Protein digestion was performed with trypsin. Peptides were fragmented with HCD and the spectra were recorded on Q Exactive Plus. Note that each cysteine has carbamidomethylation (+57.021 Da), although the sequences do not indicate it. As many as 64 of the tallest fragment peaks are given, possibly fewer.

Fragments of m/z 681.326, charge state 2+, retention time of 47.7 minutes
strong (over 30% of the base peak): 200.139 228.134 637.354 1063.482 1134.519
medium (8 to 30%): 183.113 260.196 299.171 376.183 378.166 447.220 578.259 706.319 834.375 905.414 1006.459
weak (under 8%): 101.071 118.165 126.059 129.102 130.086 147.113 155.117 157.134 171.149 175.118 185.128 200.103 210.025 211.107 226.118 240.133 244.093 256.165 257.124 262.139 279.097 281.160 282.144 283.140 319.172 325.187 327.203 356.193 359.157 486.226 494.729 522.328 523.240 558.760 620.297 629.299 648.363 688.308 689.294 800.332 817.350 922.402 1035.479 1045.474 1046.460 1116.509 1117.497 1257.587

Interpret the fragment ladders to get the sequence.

The 2+ precursor at m/z 681.326 corresponds to a neutral mass of 1360.637 Da.

Reading from the C-terminal end, the y series starts at water plus a proton (19.018):
y1 147.113: +128.095 = K
y2 262.139: +115.026 = D
y3 376.183: +114.044 = N
y4 447.220: +71.037 = A
y5 578.259: +131.039 = M
y6 706.319: +128.060 = Q
y7 834.375: +128.056 = Q
y8 905.414: +71.039 = A
y9 1006.459: +101.045 = T
y10 1063.482: +57.023 = G
y11 1134.519: +71.037 = A
MH+ minus the last y ion: 227.13 = a gap that could be A + R, or L/I + N, or Q + V

b series, reading in from the N-terminus, initial value a proton (1.007):
b2 228.134: +227.127 = a gap that could be A + R, or L/I + N, or Q + V
b3 299.171: +71.037 = A
b4 356.193: +57.022 = G

The steps fix <gap 227.127>AGTAQQMANDK, where a mass stands for residues that they leave open.

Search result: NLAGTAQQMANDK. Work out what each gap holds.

227.127: NL, 227.127 by calculation
Its calculated mass is 1360.641 Da, and the precursor gives 1360.637.

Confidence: secure
Peak annotations: a2 200.139, b2 228.134, y11 1134.519, y10 1063.482, b3 299.171, y8 905.414, y5 578.259, y4 447.220, y7 834.375, y9 1006.459, y6 706.319, y3 376.183, y7-17 817.350, y1 147.113, int LA-28 157.134, y1-18 129.102, b3-17 282.144, b2-17 211.107, y11-17 1117.497, y6-17 689.294, int LA 185.128, y11-18 1116.509, y10-18 1045.474, y2 262.139, y11-18^2+ 558.760, y6-18 688.308, y10-17 1046.460, b3-18 281.160, y1-17 130.086, immonium Q 101.071, int AQ 200.103, b4 356.193, y3-17 359.157, y9-18^2+ 494.729, y10-18^2+ 523.240, int QQ 257.124